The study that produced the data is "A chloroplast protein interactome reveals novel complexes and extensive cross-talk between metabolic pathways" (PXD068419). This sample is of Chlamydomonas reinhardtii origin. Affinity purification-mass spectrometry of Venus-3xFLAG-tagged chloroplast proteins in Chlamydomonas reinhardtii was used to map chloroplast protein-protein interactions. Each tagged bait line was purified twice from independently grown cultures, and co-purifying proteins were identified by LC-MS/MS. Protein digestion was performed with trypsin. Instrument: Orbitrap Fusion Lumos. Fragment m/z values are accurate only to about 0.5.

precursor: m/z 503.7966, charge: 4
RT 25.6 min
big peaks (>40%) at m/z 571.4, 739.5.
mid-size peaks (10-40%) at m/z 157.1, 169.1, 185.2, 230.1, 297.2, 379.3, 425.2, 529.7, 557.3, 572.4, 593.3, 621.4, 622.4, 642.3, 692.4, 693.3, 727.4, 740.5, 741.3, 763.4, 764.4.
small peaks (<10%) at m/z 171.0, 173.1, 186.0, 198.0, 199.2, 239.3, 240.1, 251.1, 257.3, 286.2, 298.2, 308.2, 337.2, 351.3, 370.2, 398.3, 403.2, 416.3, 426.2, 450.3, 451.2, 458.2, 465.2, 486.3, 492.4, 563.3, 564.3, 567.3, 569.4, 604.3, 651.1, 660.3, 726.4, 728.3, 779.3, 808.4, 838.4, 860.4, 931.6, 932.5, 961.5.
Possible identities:
1. LAAGLHLEAPATKPAPAQKK - confident, 99%
Formula: C91H154N26O25 | Matched intensity: 37% | Cleavages seen: 5 of 19 | Protein match: Ribosomal protein L19 (CHLRE_02g075700v5, A8IA18) | Location: 181-200 | Organism: Chlamydomonas reinhardtii | Observed mass: 2011.157 Da | Stretches of unproven order: L1-A2, A3-H6, L7-K13, P16-K20
Fragment annotation: 157.1 = a2 or b4^2+; 185.2 = b2; 257.3 = y2-H2O; 286.2 = y5^2+; 398.3 = a5; 563.3 = b6; 571.4 = y5; 572.4 = y5 isotope; 604.3 = y12^2+ or y18-H2O^3+; 642.3 = y6; 739.5 = y7; 740.5 = y7 isotope; 860.4 = b18-H2O^2+